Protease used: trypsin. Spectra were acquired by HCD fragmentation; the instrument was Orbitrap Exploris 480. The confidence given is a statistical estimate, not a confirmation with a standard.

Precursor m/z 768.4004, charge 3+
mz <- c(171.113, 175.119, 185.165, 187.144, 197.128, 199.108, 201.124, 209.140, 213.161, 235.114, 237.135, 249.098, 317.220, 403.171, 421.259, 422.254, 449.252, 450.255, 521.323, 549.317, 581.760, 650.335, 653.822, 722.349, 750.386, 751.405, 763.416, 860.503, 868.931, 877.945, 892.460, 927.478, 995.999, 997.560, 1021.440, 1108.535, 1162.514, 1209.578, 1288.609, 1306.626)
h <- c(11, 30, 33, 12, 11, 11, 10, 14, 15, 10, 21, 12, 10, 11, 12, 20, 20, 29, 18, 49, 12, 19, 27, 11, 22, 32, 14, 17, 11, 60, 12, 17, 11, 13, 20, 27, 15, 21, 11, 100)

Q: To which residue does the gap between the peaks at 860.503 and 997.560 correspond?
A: Gap 137.057: histidine (H), residue mass 137.059.

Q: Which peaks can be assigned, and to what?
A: y(1)+ +R = 175.12 | y(6)+ = 650.34 | y(7)+ +L = 763.42 | y(8)+ +E = 892.46 | y(10)+ +SE = 1108.54 | y(11)+ +T = 1209.58 | y(12)+ +P = 1306.63 | y(12)++ = 653.82 | y(13)++ +H = 722.35 | y(16)++ +PTL = 877.95 | y(18)++ +HV = 996.00 | b(5)+ = 549.32 | b(8)+ +PTL = 860.50 | b(9)+ +H = 997.56 | y(12)-H2O+ = 1288.61 | y(16)-H2O++ = 868.93 | a(5)+ = 521.32 | int(IG) = 171.11 | int(VP) = 197.13 | int(PT) = 199.11 | int(LS) = 201.12 | int(HV-CO) = 209.14 | int(HV) = 237.14 | int(PTLH) = 449.25

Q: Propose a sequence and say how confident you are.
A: LAQHVPTLHPTSEELSIGSMR (99%)

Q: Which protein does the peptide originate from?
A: small monomeric GTPase (101735890, A0A8R1WN97), residues 45 to 65.